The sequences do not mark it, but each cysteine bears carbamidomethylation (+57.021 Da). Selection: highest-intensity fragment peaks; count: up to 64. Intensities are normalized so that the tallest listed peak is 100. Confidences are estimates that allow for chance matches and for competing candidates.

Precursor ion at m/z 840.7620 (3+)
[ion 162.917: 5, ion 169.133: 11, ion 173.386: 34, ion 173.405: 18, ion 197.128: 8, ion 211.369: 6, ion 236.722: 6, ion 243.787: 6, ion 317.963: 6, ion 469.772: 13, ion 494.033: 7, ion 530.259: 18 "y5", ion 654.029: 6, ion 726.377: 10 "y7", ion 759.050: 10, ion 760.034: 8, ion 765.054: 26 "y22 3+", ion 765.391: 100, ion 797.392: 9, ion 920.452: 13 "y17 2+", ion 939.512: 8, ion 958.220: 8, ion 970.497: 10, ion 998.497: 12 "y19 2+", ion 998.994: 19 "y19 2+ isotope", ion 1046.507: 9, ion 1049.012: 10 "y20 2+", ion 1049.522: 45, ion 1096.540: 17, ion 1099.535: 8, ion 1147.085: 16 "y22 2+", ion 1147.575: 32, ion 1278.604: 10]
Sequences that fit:
  AGVPVTGVFTSLLGDDHQPVPNDGK, 90%
Mods: none
Precursor error: -0.6 ppm
Share of listed intensity explained: 24%
Bond coverage: 6 of 24
Protein match: Long-chain-fatty-acid--CoA ligase (FEAC_00250, A0A0D8FY06)
Protein's organism: Ferrimicrobium acidiphilum
Residues whose order the peaks leave open: A1-V3, P4-V5, G7-V8, F9-Q18, P19-V20, P21-K25

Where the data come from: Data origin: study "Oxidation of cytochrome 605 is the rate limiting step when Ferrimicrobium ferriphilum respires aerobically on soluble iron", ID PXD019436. The analysed material came from Ferrimicrobium acidiphilum DSM 19497. Recorded for this sample: run type: fraction series; strain: DSM 19497; material: cells; fraction: basic reverse phase fraction 01. The digestion used trypsin. The peptide ions were fragmented by HCD; the mass spectrometer was Orbitrap Fusion.